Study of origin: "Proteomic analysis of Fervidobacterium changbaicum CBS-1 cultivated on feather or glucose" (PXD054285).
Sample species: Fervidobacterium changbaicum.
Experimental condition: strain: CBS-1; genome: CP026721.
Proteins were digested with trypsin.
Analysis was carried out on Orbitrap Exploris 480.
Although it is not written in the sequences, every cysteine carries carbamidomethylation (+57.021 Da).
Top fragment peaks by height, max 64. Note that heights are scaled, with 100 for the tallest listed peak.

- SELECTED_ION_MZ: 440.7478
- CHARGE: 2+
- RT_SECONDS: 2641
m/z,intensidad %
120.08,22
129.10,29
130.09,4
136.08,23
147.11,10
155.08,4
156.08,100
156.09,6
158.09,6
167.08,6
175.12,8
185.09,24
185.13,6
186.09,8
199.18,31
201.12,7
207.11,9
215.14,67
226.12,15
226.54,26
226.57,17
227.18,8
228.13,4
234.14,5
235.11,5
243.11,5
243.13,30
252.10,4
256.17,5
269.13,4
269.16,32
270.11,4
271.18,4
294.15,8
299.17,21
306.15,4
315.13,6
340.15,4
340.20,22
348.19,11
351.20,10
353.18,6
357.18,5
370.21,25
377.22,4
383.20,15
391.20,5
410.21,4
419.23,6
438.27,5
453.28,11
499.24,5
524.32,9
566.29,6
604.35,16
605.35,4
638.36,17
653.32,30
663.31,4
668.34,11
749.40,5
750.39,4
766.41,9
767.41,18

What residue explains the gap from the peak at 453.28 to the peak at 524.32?
A residue mass of 71.04, that of alanine (A), matches the observed gap of 71.04.

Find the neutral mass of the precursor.
879.481 Da, obtained as 2 × (m/z − 1.00728).

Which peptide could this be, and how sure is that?
IENALALH (99%)

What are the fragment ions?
{"156.08": "y(1)", "215.14": "a(2)", "243.13": "b(2)", "256.17": "internal-ALA", "269.16": "y(2)", "299.17": "internal-NAL", "315.13": "internal-ENA", "340.15": "b(3)-NH3", "340.20": "y(3)", "357.18": "b(3)", "370.21": "internal-NALA", "410.21": "b(4)-H2O", "453.28": "y(4)", "524.32": "y(5)", "638.36": "y(6)", "749.40": "y(7)-H2O", "750.39": "y(7)-NH3", "767.41": "y(7)"}

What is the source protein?
Diguanylate cyclase (CBS1_08355, A0ABX5QT80), residues 166 to 173.

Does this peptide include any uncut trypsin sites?
Zero missed sites.